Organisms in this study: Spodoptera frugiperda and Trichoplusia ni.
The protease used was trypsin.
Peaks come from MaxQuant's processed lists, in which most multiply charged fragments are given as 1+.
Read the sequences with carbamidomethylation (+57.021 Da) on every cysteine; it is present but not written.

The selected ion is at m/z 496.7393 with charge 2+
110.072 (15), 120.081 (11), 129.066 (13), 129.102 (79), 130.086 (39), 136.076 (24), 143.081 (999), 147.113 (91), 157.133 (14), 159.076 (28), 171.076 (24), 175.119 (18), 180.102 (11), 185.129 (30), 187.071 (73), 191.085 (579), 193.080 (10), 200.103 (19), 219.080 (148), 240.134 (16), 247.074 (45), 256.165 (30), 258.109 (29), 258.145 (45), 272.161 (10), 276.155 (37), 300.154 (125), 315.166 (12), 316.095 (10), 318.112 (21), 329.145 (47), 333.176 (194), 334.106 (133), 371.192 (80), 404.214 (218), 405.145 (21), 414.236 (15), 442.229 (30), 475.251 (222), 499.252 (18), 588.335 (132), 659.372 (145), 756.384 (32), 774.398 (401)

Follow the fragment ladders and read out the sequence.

The neutral mass is 991.464 Da for the 2+ precursor at m/z 496.7393.

Reading from the C-terminal end, the y series starts at water plus a proton (19.018):
y1 147.113: +128.095 = K
y2 276.155: +129.042 = E
y3 333.176: +57.021 = G
y4 404.214: +71.038 = A
y5 475.251: +71.037 = A
y6 588.335: +113.084 = L/I
y7 659.372: +71.037 = A
y8 774.398: +115.026 = D
Beyond the last y ion, up to the whole peptide (MH+): 218.07 = a gap that may be A + M(+15.99), or M + S (this step gives no order)

Stepping through the b ions from the N-terminus, beginning from a proton (1.007):
b2 219.080: +218.073 = a gap that may be A + M(+15.99), or M + S (this step gives no order)
b3 334.106: +115.026 = D
b4 405.145: +71.039 = A

What the steps support is [gap 218.073]DALAAGEK; they leave the rest open. I and L are not distinguished.

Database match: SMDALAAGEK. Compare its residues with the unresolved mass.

218.073: SM, 218.073 by calculation
The whole peptide comes to 991.464 Da, against 991.464 measured.

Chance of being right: 0.99
Annotated peaks:
143.081	internal AA
191.085	a2+
774.398	y8+
475.251	y5+
404.214	y4+
333.176	y3+
219.080	b2+
659.372	y7+
334.106	b3+
588.335	y6+
300.154	internal DAL
147.113	y1+
371.192	internal DALA
129.102	y1-H2O+
187.071	internal DA
329.145	internal AAGE
247.074	internal MD
258.145	y2-H2O+
130.086	y1-NH3+
276.155	y2+
756.384	y8-H2O+
256.165	internal ALA
185.129	internal AL
258.109	internal AGE
159.076	internal DA-CO
405.145	b4+
318.112	internal MDA
200.103	internal AAG
157.133	internal AL-CO
129.066	internal AG
315.166	y3-H2O+
316.095	b3-H2O+